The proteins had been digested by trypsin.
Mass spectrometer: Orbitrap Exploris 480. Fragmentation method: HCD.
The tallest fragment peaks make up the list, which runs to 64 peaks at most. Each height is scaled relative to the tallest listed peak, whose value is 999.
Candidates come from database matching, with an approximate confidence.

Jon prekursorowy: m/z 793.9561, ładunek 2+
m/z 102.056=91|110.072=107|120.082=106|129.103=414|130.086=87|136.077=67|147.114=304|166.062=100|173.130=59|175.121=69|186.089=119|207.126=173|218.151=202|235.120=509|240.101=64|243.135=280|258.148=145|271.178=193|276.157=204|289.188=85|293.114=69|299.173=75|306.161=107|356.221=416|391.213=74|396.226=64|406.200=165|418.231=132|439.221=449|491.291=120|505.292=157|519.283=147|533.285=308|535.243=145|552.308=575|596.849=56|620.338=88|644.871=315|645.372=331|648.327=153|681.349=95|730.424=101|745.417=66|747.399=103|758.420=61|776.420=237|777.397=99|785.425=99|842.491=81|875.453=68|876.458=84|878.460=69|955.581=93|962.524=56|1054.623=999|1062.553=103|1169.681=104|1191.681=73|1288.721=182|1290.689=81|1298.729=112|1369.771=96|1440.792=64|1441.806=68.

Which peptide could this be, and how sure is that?
AGGLPHPVLLVDEAAK - secure

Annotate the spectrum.
147.114 = y1, 218.151 = y2, 289.188 = y3, 418.231 = y4, 745.417 = y7, 1054.623 = y10, 1191.681 = y11, 1288.721 = y12, 644.871 = y12(2+), 186.089 = b3, 299.173 = b4, 396.226 = b5, 533.285 = b6, 842.491 = b9, 955.581 = b10, 1169.681 = b12, 1298.729 = b13, 1369.771 = b14, 1440.792 = b15, 129.103 = y1-18, 130.086 = y1-17, 271.178 = y3-18, 1441.806 = y14-17, 505.292 = a6, 102.056 = imm(E), 110.072 = imm(H), 645.372 = y12(2+) 13C

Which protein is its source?
ATP synthase subunit a (atpB, A0A4P6HHW8, Solidesulfovibrio carbinolicus), residues 2 to 17.

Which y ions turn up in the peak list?
y1, y2, y3, y4, y7, y10, y11 and y12.